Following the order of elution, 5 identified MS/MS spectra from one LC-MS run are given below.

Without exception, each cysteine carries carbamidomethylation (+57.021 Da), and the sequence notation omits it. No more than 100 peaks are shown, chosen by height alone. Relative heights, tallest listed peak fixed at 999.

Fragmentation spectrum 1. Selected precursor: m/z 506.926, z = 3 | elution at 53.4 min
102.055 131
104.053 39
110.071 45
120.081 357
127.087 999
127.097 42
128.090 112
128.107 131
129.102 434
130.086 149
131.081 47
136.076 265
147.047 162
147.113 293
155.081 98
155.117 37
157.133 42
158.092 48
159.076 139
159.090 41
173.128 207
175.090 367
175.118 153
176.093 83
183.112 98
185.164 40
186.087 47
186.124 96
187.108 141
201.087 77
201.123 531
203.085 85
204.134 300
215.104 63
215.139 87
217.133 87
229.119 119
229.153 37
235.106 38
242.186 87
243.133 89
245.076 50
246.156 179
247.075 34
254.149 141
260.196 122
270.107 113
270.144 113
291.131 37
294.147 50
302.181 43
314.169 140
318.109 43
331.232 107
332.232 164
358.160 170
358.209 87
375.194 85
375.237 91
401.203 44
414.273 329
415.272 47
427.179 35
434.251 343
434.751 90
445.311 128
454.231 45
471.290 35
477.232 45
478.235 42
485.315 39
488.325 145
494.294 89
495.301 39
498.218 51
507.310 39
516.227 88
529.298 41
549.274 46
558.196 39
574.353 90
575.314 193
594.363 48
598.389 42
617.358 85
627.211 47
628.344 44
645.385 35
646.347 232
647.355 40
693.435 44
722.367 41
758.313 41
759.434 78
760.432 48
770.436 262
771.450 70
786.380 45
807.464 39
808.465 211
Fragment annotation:
  147.113 y1
  204.134 y2
  375.237 y3
  488.325 y4
  617.358 y5
  159.076 b2
  401.203 b4
  516.227 b5
  129.102 y1-18
  130.086 y1-17
  186.124 y2-18
  187.108 y2-17
  358.209 y3-17
  471.290 y4-17
  254.149 b3-18
  498.218 b5-18
  131.081 a2
  102.055 imm(E)
Likeliest peptide: ASIEDLSDAELK[Carbamyl]GK - strong, 90%
Backbone bonds with an ion: 8 of 13 | Species: Phaeodactylum tricornutum

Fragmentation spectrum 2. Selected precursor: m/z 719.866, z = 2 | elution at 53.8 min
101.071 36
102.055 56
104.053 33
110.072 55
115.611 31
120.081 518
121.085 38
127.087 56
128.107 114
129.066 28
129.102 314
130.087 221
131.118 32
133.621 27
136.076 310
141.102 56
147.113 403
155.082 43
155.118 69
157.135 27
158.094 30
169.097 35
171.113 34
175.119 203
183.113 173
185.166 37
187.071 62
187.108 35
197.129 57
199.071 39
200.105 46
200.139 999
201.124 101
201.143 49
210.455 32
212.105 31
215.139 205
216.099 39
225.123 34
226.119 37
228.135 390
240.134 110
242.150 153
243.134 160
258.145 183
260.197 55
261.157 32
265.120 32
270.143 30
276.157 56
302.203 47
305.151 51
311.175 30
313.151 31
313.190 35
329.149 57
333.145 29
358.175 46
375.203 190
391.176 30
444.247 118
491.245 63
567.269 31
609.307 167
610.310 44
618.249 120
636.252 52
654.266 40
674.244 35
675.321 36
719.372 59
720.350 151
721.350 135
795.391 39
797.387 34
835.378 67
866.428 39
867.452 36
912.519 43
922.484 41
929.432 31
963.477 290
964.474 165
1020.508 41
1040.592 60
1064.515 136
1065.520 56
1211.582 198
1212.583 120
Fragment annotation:
  147.113 y1
  276.157 y2
  444.247 y4
  795.391 y7
  866.428 y8
  963.477 y9
  1064.515 y10
  1211.582 y11
  228.135 b2
  375.203 b3
  129.102 y1-18
  130.087 y1-17
  258.145 y2-18
  358.175 b3-17
  200.139 a2
  141.102 internal-PA-28
  169.097 internal-PA
  171.113 internal-AV
  270.143 internal-TPA
  102.055 imm(E)
  120.081 imm(F)
  121.085 imm(F) iso1
  201.143 a2 iso1
  964.474 y9 iso1
  1065.520 y10 iso1
  1212.583 y11 iso1
Likeliest peptide: NLFTPAVETPAEK with a sodium ion in place of a proton (+21.982 Da) (unlocalised) - strong, 90%
Species: Phaeodactylum tricornutum

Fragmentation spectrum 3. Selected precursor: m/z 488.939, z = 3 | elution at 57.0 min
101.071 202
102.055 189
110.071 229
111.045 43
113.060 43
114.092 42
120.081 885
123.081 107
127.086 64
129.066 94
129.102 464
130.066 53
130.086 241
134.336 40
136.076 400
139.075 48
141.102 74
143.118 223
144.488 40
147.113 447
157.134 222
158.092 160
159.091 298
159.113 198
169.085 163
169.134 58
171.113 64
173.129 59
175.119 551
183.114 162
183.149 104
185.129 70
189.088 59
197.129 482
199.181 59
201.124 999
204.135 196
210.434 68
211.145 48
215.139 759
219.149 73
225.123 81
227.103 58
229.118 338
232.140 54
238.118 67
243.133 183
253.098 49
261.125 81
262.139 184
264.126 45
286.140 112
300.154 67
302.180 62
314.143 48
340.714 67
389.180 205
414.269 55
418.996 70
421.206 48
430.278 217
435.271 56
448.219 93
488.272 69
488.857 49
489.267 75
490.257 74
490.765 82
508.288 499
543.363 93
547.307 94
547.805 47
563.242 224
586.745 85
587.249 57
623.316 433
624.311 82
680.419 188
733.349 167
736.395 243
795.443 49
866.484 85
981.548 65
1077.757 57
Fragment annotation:
  175.119 y1
  232.140 y2
  430.278 y4
  543.363 y5
  680.419 y6
  340.714 y6^2
  795.443 y7
  866.484 y8
  490.765 y9^2
  547.307 y10^2
  229.118 b2
  300.154 b3
  158.092 y1-17
  201.124 a2
  110.071 imm(H)
  547.805 y10^2 iso1
Likeliest peptide: DLAALNADHIVVGR as its M+1 isotope - very strong, 99%
Backbone bonds with an ion: 11 of 13 | Species: Phaeodactylum tricornutum

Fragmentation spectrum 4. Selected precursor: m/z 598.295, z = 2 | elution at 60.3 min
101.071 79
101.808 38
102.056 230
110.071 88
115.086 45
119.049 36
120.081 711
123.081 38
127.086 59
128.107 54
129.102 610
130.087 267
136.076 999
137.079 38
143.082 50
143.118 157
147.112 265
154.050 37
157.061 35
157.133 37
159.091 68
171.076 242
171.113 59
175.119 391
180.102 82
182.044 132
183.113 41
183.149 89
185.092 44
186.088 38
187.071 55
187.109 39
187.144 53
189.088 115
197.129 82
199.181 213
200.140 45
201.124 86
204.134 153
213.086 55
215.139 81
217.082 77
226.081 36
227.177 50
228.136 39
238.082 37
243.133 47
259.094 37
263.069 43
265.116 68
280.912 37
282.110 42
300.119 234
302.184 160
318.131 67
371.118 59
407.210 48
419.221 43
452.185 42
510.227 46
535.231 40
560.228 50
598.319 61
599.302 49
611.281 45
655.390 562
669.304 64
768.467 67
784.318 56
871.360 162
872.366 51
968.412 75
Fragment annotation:
  175.119 y1
  407.210 y3
  669.304 y5
  784.318 y6
  871.360 y7
  968.412 y8
  227.177 b2
  199.181 a2
  282.110 internal-PSD-18
  300.119 internal-PSD
  120.081 imm(F)
  872.366 y7 iso1
Likeliest peptide: LLPSDFDMTR as its M+1 isotope - strong, 85%; another sequence or form - very weak, 15%
Backbone bonds with an ion: 6 of 9 | Species: Phaeodactylum tricornutum

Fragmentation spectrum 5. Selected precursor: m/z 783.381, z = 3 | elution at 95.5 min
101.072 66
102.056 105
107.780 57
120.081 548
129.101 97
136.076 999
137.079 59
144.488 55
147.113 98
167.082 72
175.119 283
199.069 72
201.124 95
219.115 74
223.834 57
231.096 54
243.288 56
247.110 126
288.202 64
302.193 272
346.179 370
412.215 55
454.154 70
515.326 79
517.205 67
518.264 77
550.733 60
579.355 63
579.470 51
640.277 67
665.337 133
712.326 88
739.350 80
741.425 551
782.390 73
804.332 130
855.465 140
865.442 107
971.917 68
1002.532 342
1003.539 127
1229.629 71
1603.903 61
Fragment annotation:
  175.119 y1
  288.202 y2
  515.326 y4
  741.425 y6
  855.465 y7
  1002.532 y8
  247.110 b2
  346.179 b3
  219.115 a2
  101.072 imm(Q)
  102.056 imm(E)
  120.081 imm(F)
  1003.539 y8 iso1
Likeliest peptide: M[Oxidation]VVIDDDPSEVQFNPENLIR as its M+2 isotope - strong, 85%; another sequence or form - very weak, 15%
Backbone bonds with an ion: 8 of 19 | Species: Phaeodactylum tricornutum

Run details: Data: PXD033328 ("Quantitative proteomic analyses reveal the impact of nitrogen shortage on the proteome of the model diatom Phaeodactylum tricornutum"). This sample is of Phaeodactylum tricornutum origin. Sample details: strain: Pt1 CCMP2561; material: cells; time: 7 days. Proteolysis was carried out with trypsin. How were the spectra acquired? On Q Exactive HF, using HCD.